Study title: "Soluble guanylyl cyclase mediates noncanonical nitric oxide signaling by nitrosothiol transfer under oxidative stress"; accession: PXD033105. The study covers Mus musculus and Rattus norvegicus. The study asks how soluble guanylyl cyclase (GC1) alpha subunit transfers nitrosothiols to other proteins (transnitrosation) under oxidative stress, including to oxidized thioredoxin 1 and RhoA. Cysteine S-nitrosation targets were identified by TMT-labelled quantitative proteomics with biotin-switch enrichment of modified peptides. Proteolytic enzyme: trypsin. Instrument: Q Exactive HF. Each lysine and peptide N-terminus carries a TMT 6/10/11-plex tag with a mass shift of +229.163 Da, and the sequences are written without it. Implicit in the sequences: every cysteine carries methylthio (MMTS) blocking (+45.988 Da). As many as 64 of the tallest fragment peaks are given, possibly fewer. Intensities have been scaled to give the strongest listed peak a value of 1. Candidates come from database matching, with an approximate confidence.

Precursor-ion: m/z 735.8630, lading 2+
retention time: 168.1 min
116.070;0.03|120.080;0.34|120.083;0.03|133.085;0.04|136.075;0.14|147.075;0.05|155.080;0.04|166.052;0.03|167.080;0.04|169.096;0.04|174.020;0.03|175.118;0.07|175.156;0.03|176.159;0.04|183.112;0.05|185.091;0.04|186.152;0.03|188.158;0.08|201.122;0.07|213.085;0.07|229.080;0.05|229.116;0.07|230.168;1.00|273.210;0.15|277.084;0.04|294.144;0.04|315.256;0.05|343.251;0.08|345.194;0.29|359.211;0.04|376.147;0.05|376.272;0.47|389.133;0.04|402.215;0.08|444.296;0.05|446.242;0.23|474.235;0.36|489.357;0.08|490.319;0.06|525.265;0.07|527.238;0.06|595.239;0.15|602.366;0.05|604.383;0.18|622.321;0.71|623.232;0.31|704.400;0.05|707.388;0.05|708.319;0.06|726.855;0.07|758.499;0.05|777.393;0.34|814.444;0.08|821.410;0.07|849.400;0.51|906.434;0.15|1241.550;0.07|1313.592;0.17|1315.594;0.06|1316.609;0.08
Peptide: DECLLPCK
Chance of being right: 99%
Elemental formula: C56[13C]8H109N11[15N]2O17S4
Theoretical neutral mass: 1469.7156 Da
Intensity explained: 53%
Bonds covered: 6 of 7
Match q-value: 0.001
Order taken from the database: none
Peak identities:
* 376.272 = y1
* 525.265 = y2
* 622.321 = y3
* 345.194 = b1
* 474.235 = b2
* 623.232 = b3
* 849.400 = b5
* 446.242 = a2
* 595.239 = a3
* 726.855 = parent-18^2
* 230.168 = intact tag